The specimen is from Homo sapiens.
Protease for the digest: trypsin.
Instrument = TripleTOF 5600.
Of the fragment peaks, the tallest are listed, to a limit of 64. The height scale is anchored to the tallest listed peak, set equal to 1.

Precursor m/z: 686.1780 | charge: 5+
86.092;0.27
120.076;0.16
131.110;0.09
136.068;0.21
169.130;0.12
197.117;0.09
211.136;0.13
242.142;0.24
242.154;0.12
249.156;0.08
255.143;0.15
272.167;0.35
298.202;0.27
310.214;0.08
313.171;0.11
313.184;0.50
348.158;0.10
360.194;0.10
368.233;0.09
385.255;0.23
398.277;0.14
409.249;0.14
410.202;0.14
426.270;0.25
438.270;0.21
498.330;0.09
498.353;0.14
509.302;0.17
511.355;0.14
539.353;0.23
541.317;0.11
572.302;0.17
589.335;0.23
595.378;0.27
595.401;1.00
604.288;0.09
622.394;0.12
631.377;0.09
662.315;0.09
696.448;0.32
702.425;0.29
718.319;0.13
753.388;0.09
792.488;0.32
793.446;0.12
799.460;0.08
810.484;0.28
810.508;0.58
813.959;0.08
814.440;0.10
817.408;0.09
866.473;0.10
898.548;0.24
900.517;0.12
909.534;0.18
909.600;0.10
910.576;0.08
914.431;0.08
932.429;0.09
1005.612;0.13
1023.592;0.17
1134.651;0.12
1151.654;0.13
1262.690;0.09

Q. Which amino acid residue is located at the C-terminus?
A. R (arginine).

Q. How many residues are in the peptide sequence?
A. 30 residues long.

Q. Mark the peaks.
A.
y2: 272.167
y3: 385.255
y4: 498.330
y5: 595.401
y5 2+: 298.202
y6: 696.448
y7: 810.484
y8: 909.534
y9: 1023.592
y10: 1151.654
b2: 242.154
b3: 313.184
b4: 426.270
b5: 539.353
b6: 702.425
b7: 799.460
b8: 898.548
y2-NH3: 255.143
y3-NH3: 368.233
y7-H2O: 792.488
y7-NH3: 793.446
y11-NH3: 1262.690
b4-NH3: 409.249
a4: 398.277
internal PVL: 310.214
internal YPV: 360.194
internal PVLQ: 438.270
internal PVLQAL: 622.394

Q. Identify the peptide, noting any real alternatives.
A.
* LQALIYPVLQALDFNTPSYQQNVNTPILPR - confident, 99%

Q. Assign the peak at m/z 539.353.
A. mz=539.353; ion=b5; description=the first 5 residues (LQALI), charge 1+

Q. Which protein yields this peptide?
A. Neutral cholesterol ester hydrolase 1 (NCEH1, Q6PIU2), residues 216 to 245.

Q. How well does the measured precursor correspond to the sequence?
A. m/z calculated: 686.1742. Resulting error: +5.5 ppm.